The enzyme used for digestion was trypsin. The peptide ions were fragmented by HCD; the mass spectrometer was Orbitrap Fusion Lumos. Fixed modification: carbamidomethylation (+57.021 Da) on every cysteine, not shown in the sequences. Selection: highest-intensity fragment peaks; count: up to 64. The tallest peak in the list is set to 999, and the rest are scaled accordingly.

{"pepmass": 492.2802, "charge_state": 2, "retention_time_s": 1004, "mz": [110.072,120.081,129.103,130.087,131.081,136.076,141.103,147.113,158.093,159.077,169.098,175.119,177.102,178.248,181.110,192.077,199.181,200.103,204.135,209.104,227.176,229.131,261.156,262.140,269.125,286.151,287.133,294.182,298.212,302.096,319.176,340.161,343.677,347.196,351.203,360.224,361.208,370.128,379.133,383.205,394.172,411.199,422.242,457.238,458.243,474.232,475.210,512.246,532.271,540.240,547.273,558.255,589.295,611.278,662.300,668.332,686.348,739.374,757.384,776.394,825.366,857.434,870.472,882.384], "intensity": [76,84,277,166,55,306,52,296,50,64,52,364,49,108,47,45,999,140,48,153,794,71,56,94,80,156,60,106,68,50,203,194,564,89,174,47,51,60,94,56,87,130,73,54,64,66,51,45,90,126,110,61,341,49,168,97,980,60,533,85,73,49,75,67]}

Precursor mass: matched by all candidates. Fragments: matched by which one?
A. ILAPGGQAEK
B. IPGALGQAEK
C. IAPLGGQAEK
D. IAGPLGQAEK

A (ILAPGGQAEK). A count of matched b and y ions gives 10 for A, 4 for B, 5 for C and 4 for D.

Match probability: 0.99
Peak identities:
147.113 → y(1)
347.196 → y(3)
532.271 → y(5)
589.295 → y(6)
686.348 → y(7)
343.677 → y(7)++
757.384 → y(8)
870.472 → y(9)
227.176 → b(2)
298.212 → b(3)
129.103 → y(1)-H2O
130.087 → y(1)-NH3
457.238 → y(4)-H2O
668.332 → y(7)-H2O
739.374 → y(8)-H2O
199.181 → a(2)
141.103 → internal AP-CO
169.098 → internal AP
200.103 → internal QA
340.161 → internal PGGQ
411.199 → internal PGGQA
540.240 → internal PGGQAE